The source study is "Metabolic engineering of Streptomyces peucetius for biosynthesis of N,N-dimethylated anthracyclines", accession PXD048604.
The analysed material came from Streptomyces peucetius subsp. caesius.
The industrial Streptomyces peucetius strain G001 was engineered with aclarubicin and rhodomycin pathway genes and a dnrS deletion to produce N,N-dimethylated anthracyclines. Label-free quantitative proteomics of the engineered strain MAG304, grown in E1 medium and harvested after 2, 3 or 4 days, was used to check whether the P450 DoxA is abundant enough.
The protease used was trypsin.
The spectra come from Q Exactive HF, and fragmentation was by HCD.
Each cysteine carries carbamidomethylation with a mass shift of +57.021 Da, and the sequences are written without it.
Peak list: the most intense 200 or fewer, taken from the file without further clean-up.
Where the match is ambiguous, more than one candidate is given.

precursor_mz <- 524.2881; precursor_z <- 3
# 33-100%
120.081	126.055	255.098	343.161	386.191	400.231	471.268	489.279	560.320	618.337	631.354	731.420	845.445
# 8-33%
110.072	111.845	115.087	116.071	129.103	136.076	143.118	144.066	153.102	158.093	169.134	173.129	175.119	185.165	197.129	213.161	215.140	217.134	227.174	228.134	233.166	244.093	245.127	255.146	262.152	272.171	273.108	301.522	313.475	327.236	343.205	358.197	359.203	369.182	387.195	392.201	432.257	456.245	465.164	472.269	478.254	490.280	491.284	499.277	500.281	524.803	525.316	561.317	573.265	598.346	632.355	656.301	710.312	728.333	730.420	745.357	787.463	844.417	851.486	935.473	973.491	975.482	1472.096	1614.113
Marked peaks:
255.098 b2-H2O
631.354 y7
489.279 y5
560.320 y6
386.191 b3
471.268 y5-H2O
343.161 internal VQD
845.445 y9
175.119 y1
273.108 b2
499.277 b4
244.093 internal QD
432.257 y4
730.420 y8
358.197 a3
245.127 y2-NH3
490.280 y5+i
228.134 internal VQ
632.355 y7+i
185.165 internal LV-CO
387.195 b3+i
456.245 internal LVQD
472.269 y5-H2O+i
227.174 internal IL
144.066 b1
491.284 y5+2i
500.281 b4+i
213.161 internal LV
598.346 b5
359.203 a3+i
262.152 y2
116.071 a1
158.093 y1-NH3
478.254 y10-H2O^2
Hits:
  (+42.01)-TEILVQDVAAGGISR - 99%
Mods: acetylation on the N-terminus
Molecular formula: C67H115N19O24
Theoretical neutral mass: 1569.8362 Da
Precursor error: +4.0 ppm
Share of listed intensity explained: 56%
Bonds covered: 13 of 14
From protein: DUF6421 family protein (OGH68_04270, A0ABY6I411)
Location: 2-16
Taxon: Streptomyces peucetius
Precursor neutral mass: 1569.842 Da